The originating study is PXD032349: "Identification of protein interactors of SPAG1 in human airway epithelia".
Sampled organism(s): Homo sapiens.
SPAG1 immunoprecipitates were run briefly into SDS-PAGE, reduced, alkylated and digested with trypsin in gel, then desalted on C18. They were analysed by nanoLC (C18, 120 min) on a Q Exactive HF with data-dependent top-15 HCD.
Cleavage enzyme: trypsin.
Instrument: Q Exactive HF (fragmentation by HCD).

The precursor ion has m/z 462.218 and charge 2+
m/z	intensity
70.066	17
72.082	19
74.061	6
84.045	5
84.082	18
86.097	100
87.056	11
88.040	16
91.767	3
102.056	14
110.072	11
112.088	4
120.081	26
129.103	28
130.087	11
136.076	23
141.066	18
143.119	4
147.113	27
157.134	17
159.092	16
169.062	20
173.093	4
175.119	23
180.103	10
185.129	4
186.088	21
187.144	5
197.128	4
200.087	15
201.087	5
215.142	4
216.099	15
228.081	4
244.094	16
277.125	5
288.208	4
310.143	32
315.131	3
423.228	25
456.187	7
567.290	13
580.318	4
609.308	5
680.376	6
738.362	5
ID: ANEWLM(+31.99)K (0.90)
Mods: dioxidation on M6
Molecular formula: C40H62N10O13S
Monoisotopic mass: 922.4219 Da
Share of listed intensity explained: 56%
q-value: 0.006
Matched peaks: {"86.097": "immonium L/I", "310.143": "y2", "129.103": "y1-H2O", "147.113": "y1", "423.228": "y3", "186.088": "b2", "169.062": "b2-NH3", "84.082": "immonium K-NH3", "244.094": "internal NE", "159.092": "immonium W", "216.099": "internal NE-CO", "102.056": "immonium E", "130.087": "y1-NH3", "87.056": "immonium N", "609.308": "y4", "84.045": "immonium E-H2O", "315.131": "b3"}